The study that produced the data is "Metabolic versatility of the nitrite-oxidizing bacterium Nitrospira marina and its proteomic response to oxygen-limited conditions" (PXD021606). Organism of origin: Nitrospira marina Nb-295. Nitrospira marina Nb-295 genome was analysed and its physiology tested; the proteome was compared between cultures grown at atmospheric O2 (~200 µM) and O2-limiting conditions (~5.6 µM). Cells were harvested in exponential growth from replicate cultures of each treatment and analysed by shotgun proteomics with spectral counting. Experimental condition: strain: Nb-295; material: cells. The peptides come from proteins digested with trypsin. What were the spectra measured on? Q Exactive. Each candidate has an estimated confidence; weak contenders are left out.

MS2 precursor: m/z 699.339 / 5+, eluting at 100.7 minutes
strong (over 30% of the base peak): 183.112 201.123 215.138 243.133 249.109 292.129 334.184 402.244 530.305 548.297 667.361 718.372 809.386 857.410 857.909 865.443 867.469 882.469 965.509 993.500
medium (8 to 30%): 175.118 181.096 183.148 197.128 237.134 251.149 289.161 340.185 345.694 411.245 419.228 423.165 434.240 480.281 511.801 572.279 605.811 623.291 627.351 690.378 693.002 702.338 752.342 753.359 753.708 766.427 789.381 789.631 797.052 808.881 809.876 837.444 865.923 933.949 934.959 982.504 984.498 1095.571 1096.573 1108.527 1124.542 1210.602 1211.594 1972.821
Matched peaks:
  175.118 y(1) +R
  289.161 y(2) +N
  402.244 y(3) +I
  530.305 y(4) +Q
  667.361 y(5) +H
  334.184 y(5)(2+)
  766.427 y(6) +V
  867.469 y(7) +T
  434.240 y(7)(2+)
  982.504 y(8) +D
  1095.571 y(9) +L
  548.297 y(9)(2+)
  1210.602 y(10) +D
  605.811 y(10)(2+)
  808.881 y(13)(2+) +QDY
  933.949 y(15)(2+) +HL
  243.133 b(2) +EI
  215.138 a(2)
  183.112 TV-H2O internal
  201.123 TV internal
  237.134 VH internal
  251.149 HL internal
  292.129 YQ internal
  423.165 YQM internal
  1096.573 y(9) 13C
Top hit: EIDVM[Oxidation]PIYQMYQVHLQDYDLDTVHQINR
Reliability: 75%
Close rivals: EIDVMPIYQM[Oxidation]YQVHLQDYDLDTVHQINR, probability 25%
The peaks do not settle the modification site.
Protein match: Nitrate oxidoreductase subunit alpha (NSPZN2_180002, A0ABM8RCL4)